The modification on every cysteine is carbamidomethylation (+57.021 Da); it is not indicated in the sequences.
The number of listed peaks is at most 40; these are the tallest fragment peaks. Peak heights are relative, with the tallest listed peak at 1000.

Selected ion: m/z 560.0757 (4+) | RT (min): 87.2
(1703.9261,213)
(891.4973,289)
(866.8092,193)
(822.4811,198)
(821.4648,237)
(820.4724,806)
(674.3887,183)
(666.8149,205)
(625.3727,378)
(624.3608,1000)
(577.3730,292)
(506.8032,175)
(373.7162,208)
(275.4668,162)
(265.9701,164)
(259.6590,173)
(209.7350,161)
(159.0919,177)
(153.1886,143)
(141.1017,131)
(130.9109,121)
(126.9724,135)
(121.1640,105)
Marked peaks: 159.0919 (imm W) | 373.7162 (y6-NH3²⁺) | 577.3730 (y5) | 624.3608 (b12²⁺) | 820.4724 (y7) | 891.4973 (y8)
Best candidate: GSKKHLLLAPSDVAGWGIFIK, 60%
Precursor neutral mass: 2236.274 Da

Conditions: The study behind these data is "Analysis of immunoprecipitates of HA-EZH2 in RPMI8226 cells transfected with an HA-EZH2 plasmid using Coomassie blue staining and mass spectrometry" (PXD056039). Source species: Homo sapiens. Conditions of this sample: strain: RPMI8226; material: myeloma cell line immunoprecipitate; genotype: transfected with HA-EZH2 plasmid; treatment: anti-HA immunoprecipitation (bait HA-EZH2); extract: anti-HA immunoprecipitate, SDS-PAGE gel band, trypsin digest. The digesting enzyme was trypsin. Instrument used: LTQ Orbitrap. Fragmentation used: HCD.